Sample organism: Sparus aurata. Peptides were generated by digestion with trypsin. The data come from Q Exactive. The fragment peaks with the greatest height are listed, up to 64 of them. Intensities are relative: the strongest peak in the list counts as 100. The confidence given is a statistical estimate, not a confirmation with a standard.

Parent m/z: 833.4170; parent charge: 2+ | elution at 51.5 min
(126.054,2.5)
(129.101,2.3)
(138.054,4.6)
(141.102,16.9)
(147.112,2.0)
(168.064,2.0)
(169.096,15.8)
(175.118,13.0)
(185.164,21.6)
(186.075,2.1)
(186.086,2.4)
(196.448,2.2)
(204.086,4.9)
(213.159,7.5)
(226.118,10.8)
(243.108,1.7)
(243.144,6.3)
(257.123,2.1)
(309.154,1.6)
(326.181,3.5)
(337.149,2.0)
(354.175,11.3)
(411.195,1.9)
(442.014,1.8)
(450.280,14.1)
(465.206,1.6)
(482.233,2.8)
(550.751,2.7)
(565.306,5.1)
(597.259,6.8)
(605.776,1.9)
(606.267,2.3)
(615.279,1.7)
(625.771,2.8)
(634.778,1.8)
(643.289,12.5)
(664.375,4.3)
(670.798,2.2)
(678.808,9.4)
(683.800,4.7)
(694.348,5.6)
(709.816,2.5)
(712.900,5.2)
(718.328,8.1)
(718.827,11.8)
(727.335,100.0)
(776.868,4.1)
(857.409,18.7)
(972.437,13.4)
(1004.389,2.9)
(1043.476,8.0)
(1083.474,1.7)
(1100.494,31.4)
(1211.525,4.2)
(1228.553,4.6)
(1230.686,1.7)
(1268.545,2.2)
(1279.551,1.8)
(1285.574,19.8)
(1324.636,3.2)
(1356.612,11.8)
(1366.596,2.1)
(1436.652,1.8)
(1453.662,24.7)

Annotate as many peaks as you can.
727.335 y13(2+) | 1100.494 y9 | 1453.662 y13 | 185.164 a2 | 1285.574 y11 | 857.409 y6 | 141.102 int(PA-CO) | 169.096 int(PA) | 450.280 y3 | 972.437 y7 | 175.118 y1 | 643.289 y11(2+) | 718.827 y13-NH3(2+) | 1356.612 y12 | 354.175 int(PAGQ) | 226.118 int(PAG) | 678.808 y12(2+) | 718.328 y13-H2O(2+) | 1043.476 y8 | 213.159 b2 | 694.348 y5 | 565.306 y4 | 1228.553 y10 | 1211.525 y10-NH3 | 776.868 y14(2+) | 482.233 int(PAGQGA) | 550.751 y9(2+) | 186.086 int(GQ) | 606.267 y10-NH3(2+) | 1268.545 y11-NH3 | 257.123 int(AGQ) | 605.776 y10-H2O(2+) | 411.195 int(PAGQG) | 634.778 y11-NH3(2+) | 1083.474 y9-NH3 | 243.108 int(GQG)

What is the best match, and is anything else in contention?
{"IVPAGQGADYEDFKR": 0.99}

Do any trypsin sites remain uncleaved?
The chain stayed uncut after K14, which makes 1.

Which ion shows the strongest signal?
mz=727.335; ion=y13(2+); description=the last 13 residues (PAGQGADYEDFKR), charge 2+